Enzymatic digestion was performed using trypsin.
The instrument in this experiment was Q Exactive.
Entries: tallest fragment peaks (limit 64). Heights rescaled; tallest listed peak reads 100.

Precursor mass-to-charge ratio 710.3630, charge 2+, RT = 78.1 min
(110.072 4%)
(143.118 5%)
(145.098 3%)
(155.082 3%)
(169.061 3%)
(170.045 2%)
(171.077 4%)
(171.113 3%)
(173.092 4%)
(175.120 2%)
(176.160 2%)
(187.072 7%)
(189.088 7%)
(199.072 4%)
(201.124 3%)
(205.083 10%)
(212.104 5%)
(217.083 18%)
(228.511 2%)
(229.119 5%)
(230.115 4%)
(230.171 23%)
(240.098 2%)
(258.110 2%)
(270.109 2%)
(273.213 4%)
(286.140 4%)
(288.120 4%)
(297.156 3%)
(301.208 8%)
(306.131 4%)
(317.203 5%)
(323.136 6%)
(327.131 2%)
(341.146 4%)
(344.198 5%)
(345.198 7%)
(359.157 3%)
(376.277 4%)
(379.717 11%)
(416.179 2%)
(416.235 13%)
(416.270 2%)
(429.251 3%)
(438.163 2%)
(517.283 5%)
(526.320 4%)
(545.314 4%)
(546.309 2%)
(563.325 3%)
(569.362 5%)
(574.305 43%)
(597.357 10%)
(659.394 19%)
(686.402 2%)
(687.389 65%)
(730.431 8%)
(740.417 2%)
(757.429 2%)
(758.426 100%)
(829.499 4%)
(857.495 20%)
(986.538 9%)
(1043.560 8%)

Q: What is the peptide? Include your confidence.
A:
- [+229.1629]-ADTGIAVEGATDA | 99%

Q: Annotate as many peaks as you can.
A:
205.083	y2
306.131	y3
301.208	b1
416.235	b2
517.283	b3
574.305	b4
687.389	b5
758.426	b6
857.495	b7
986.538	b8
1043.560	b9
187.072	y2-18
288.120	y3-18
359.157	y4-18
416.179	y5-18
740.417	b6-18
273.213	a1
546.309	a4
659.394	a5
730.431	a6
829.499	a7
143.118	int. GI-28
145.098	int. AT-28
155.082	int. AT-18
171.113	int. GI
173.092	int. AT
189.088	int. DT-28
199.072	int. DT-18
201.124	int. VE-28
212.104	int. GAT-18
217.083	int. DT
229.119	int. VE
230.115	int. GAT
240.098	int. EGA-18
258.110	int. EGA
286.140	int. VEG
230.171	intact tag

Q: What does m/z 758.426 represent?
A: Peak at m/z 758.426, assigned b6: the first 6 residues (ADTGIA), charge 1+.

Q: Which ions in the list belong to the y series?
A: y2 and y3.

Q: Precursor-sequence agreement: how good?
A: The theoretical m/z is 710.3619, which gives an error of +1.6 ppm.

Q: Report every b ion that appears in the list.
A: b1, b2, b3, b4, b5, b6, b7, b8 and b9.